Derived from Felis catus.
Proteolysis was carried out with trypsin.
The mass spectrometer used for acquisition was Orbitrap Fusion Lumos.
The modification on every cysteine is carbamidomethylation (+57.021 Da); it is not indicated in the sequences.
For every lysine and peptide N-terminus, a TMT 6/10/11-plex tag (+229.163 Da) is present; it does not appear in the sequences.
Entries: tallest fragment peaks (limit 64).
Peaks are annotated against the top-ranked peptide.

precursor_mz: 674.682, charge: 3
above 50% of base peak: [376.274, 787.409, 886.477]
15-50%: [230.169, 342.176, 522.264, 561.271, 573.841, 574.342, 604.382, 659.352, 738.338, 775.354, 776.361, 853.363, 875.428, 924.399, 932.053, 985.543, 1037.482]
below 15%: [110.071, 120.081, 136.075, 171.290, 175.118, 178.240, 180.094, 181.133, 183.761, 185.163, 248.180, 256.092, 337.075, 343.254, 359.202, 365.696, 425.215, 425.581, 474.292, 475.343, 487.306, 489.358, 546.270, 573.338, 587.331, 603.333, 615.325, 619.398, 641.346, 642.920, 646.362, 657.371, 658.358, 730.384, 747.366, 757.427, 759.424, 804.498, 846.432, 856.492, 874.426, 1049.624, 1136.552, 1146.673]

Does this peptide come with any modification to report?
Modifications to report: none.

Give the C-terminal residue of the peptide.
Arginine, R.

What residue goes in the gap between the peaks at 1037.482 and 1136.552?
That is a gap of 99.070, so it matches valine (V) (residue mass 99.068).

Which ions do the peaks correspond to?
136.075: imm(Y)
175.118: y1
230.169: intact tag
342.176: y3-NH3
359.202: y3
522.264: y4
546.270: b3
641.346: b4-H2O
659.352: b4
730.384: b5
738.338: y6
787.409: b6
853.363: y7
886.477: b7
924.399: y8
985.543: b8
1037.482: y9
1136.552: y10

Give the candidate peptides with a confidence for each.
NDSLAGVVIADSEYPSR
Certainty: very high, 99%
Looks chimeric with: AENACVPPFTVEVK (3+, m/z 673.70): y1 376.274, y2 475.343, y3 604.382, b4 615.325, b5 775.354, y5 804.498, b6 874.426